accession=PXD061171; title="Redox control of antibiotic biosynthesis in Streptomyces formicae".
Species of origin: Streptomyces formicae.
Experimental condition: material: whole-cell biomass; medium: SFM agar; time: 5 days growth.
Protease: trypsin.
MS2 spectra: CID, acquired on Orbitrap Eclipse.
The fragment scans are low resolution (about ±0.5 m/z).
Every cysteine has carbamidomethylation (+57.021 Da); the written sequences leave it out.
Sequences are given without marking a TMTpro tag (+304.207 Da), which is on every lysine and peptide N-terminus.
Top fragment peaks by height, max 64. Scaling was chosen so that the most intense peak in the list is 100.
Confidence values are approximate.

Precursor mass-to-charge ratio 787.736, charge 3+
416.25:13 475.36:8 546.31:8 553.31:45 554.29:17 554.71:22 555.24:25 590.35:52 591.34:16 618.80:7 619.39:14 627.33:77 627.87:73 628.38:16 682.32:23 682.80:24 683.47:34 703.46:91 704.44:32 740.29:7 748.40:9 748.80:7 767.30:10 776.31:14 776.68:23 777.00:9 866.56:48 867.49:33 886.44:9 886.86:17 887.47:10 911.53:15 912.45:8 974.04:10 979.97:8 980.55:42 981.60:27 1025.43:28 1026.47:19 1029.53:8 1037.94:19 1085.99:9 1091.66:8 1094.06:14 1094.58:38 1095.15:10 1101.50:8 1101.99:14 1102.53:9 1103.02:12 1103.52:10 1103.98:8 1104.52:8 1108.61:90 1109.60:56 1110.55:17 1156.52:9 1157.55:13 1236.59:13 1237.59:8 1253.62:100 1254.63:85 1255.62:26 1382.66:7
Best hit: VADLYNQPMNQTEHQLR (very high, 99%)
Mods: only the fixed ones
Molecular formula: C95[13C]7H162N28[15N]2O32S
Share of listed intensity explained: 66%
From protein: cAMP-binding proteins-catabolite gene activator and regulatory subunit of cAMP-dependent protein kinase (KY5_5379, A0A291QFU9)
Location: 269-285
Protein's organism: Streptomyces formicae
Precursor neutral mass: 2360.186 Da
Explained peaks:
416.25,y3
475.36,b2
553.31,y4
554.29,y4 iso1
590.35,b3
591.34,b3 iso1
627.33,y10^2
682.32,y5
703.46,b4
704.44,b4 iso1
748.40,y12^2
866.56,b5
867.49,b5 iso1
886.86,y14^2
911.53,y7
912.45,y7 iso1
980.55,b6
981.60,b6 iso1
1025.43,y8
1026.47,y8 iso1
1037.94,b15^2
1091.66,b7-NH3
1094.06,b16^2
1108.61,b7
1109.60,b7 iso1
1156.52,y9
1236.59,y10-NH3
1237.59,y10-NH3 iso1
1253.62,y10
1254.63,y10 iso1